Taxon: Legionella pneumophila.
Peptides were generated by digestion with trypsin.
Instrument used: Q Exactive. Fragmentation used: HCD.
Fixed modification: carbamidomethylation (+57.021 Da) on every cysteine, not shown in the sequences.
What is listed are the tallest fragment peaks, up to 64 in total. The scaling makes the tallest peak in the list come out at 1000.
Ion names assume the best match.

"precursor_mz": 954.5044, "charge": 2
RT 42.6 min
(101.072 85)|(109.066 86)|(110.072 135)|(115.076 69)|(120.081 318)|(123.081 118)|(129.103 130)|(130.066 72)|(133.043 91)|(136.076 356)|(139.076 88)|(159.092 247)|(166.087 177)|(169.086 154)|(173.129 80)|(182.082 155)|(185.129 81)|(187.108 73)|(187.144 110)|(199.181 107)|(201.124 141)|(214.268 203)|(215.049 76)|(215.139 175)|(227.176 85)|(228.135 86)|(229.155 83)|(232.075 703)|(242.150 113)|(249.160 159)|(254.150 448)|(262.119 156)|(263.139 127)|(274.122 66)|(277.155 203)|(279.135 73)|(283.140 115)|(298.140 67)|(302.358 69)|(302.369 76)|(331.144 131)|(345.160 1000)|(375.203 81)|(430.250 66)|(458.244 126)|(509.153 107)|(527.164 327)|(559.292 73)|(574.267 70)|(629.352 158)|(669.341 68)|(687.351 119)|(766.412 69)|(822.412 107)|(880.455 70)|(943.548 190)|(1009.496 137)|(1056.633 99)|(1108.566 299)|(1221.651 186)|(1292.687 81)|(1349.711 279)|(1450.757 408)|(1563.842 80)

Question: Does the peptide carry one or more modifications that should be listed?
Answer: None.

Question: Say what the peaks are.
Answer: 629.35 [y6]; 766.41 [y7 +H]; 880.46 [y8 +N]; 1009.50 [y9 +E]; 1108.57 [y10 +V]; 1221.65 [y11 +I]; 1292.69 [y12 +A]; 1349.71 [y13 +G]; 1450.76 [y14 +T]; 1563.84 [y15 +I]; 232.08 [b2 +AC]; 345.16 [b3 +L]; 458.24 [b4 +I]; 559.29 [b5 +T]; 687.35 [b7 +GA]; 227.18 [y2-H2O]; 669.34 [b7-H2O]; 430.25 [a4]; 242.15 [internal GAI]; 298.14 [internal PEA]; 110.07 [imm H]; 133.04 [imm C(cam)]

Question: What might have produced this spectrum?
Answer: ACLITGAIVENHPEASLL
Confidence in the match: almost certain
Could also be: none found

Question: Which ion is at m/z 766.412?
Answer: The annotation at m/z 766.412 is y7, which stands for the last 7 residues (HPEASLL), charge 1+.